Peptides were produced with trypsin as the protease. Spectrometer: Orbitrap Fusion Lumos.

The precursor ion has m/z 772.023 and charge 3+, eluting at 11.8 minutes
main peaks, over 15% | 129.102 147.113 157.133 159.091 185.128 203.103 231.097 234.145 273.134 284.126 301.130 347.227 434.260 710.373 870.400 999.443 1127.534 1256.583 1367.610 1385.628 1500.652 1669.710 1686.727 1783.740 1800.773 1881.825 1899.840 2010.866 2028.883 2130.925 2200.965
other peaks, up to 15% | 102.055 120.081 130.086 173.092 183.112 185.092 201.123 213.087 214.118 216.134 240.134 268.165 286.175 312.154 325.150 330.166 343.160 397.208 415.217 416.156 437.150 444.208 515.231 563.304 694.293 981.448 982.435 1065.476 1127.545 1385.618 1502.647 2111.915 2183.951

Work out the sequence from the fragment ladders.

The precursor, m/z 772.023 with charge state 3+, has neutral mass 2313.047 Da.

y series, C-terminal residue first, counted from water plus a proton (19.018):
y1 147.113: +128.095 = K
y2 234.145: +87.032 = S
y3 347.227: +113.082 = L/I
y4 434.260: +87.033 = S
y5 563.304: +129.044 = E
y6 710.373: +147.069 = F
y7 870.400: +160.027 = C(+57.02)
y8 999.443: +129.043 = E
y9 1127.545: +128.102 = K
y10 1256.583: +129.038 = E
y11 1385.628: +129.045 = E
y12 1500.652: +115.024 = D
y13 1686.727: +186.075 = W
y14 1800.773: +114.046 = N
y15 1899.840: +99.067 = V
y16 2028.883: +129.043 = E
y18 2200.965: +172.082 = maybe A + T; order not shown
Gap from the last y ion to MH+: 113.09 = L/I

b series (read from the N-terminus; start 1.007, a proton):
b2 185.128: +184.121 = maybe A + L/I; order not shown
b3 286.175: +101.047 = T
b4 415.217: +129.042 = E

From b 185.128, y 2200.965 and the neutral mass: 71.03 = A

Matched to LATEVNWDEEKEC[+57.0215]FESLSK, 2313.047 Da calc. The masses do not tell L from I, so that choice is not read from the ladders.

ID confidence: almost certain
Fragment ions: 147.113 y1, 234.145 y2, 347.227 y3, 434.260 y4, 563.304 y5, 710.373 y6, 870.400 y7, 999.443 y8, 1127.545 y9, 1256.583 y10, 1385.628 y11, 1500.652 y12, 1686.727 y13, 1800.773 y14, 1899.840 y15, 2028.883 y16, 1065.476 y17++, 2200.965 y18, 185.128 b2, 286.175 b3, 415.217 b4, 129.102 y1-H2O, 130.086 y1-NH3, 216.134 y2-H2O, 1367.610 y11-H2O, 1669.710 y13-NH3, 1783.740 y14-NH3, 1881.825 y15-H2O, 2010.866 y16-H2O, 2111.915 y17-H2O, 2183.951 y18-NH3, 268.165 b3-H2O, 397.208 b4-H2O, 157.133 a2, 173.092 int AT, 183.112 int SL-H2O, 201.123 int SL, 203.103 int TE-CO, 213.087 int TE-H2O, 214.118 int VN, 231.097 int TE, 273.134 int NW-CO, 301.130 int NW, 312.154 int TEV-H2O, 325.150 int EVN-H2O, 330.166 int TEV, 343.160 int EVN, 416.156 int NWD, 437.150 int EC[+57.0215]F, 444.208 int TEVN, 102.055 imm(E), 120.081 imm(F), 159.091 imm(W)